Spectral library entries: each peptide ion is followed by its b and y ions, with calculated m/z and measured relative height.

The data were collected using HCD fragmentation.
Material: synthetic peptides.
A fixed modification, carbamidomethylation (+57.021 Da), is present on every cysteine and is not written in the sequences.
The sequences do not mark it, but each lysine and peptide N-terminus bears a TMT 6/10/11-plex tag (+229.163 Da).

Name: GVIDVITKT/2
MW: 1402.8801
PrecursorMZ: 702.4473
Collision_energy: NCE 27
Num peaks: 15
287.192 7 b1
386.260 25 b2
477.323 10 y2
499.344 20 b3
578.371 21 y3
614.371 74 b4
642.918 100 b8^2+
691.455 26 y4
713.440 27 b5
790.524 61 y5
826.524 20 b6
905.551 24 y6
927.571 5 b7
1018.635 25 y7
1117.703 4 y8

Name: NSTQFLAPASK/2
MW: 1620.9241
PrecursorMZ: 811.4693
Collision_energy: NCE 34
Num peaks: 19
344.213 17 b1
376.276 14 y1
431.245 13 b2
463.308 17 y2
532.293 13 b3
534.345 4 y3
631.398 100 y4
660.351 27 b4
702.435 40 y5
807.420 36 b5
815.519 19 y6
920.504 34 b6
962.587 11 y7
991.541 42 b7
1090.646 4 y8
1159.631 2 b9
1191.693 4 y9
1246.663 2 b10
1278.725 4 y10

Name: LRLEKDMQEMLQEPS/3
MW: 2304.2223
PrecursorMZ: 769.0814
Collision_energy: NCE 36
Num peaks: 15
106.050 8 y1
203.103 100 y2
332.145 2 y3
343.254 2 b1
499.355 2 b2
549.874 3 b5^2+
607.387 40 b6^2+
672.907 4 b7^2+
736.937 8 b8^2+
801.458 51 b9^2+
866.978 50 b10^2+
923.520 30 b11^2+
987.549 32 b12^2+
1052.071 21 b13^2+
1213.767 1 b6

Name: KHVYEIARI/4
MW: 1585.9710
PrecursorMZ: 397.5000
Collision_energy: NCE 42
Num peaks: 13
242.167 4 b2^3+
288.203 3 y2
294.218 43 b1^2+
359.240 38 y3
362.747 100 b2^2+
412.281 18 b3^2+
472.324 15 y4
493.813 3 b4^2+
558.334 1 b5^2+
587.428 11 b1
601.367 12 y5
724.487 1 b2
764.430 4 y6

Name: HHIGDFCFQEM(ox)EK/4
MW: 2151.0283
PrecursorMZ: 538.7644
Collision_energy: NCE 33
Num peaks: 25
252.648 17 b2^2+
309.190 11 b3^2+
326.681 12 y3^2+
337.700 5 b4^2+
366.178 3 b7^3+
367.229 18 b1
376.276 60 y1
391.202 2 y4^2+
395.214 39 b5^2+
468.748 44 b6^2+
500.901 2 b10^3+
504.288 31 b2
505.318 72 y2
548.763 100 b7^2+
617.372 8 b3
622.298 19 b8^2+
652.354 20 y3
674.394 1 b4
686.327 18 b9^2+
750.848 8 b10^2+
781.396 12 y4
789.421 4 b5
909.455 1 y5
936.489 3 b6
1096.520 1 b7

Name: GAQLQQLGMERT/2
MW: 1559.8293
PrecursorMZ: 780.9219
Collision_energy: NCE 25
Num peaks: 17
276.167 40 y2
287.192 10 b1
358.229 31 b2
486.287 31 b3
593.271 31 y5
599.371 31 b4
706.355 7 y6
721.393 100 b11^2+
727.430 33 b5
834.414 17 y7
855.489 40 b6
962.472 26 y8
968.573 38 b7
1075.556 17 y9
1156.635 19 b9
1203.615 14 y10
1285.677 31 b10

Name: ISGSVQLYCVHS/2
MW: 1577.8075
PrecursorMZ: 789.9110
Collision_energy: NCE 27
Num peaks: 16
243.109 100 y2
342.177 17 y3
343.254 13 b1
430.286 5 b2
487.308 3 b3
502.208 18 y4
574.340 11 b4
665.271 10 y5
673.408 13 b5
737.390 54 b11^2+
801.467 43 b6
914.551 39 b7
1077.614 23 b8
1236.568 5 y11
1237.645 35 b9
1336.713 38 b10

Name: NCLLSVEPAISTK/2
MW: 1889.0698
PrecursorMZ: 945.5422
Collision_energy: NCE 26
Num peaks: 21
344.213 14 b1
376.276 19 y1
477.323 15 y2
504.244 17 b2
564.355 39 y3
617.328 36 b3
677.440 10 y4
730.412 55 b4
748.477 4 y5
817.444 31 b5
845.529 100 y6
916.512 39 b6
974.572 52 y7
1045.555 80 b7
1073.640 18 y8
1160.672 43 y9
1213.645 8 b9
1273.756 21 y10
1326.729 16 b10
1386.841 7 y11
1546.871 6 y12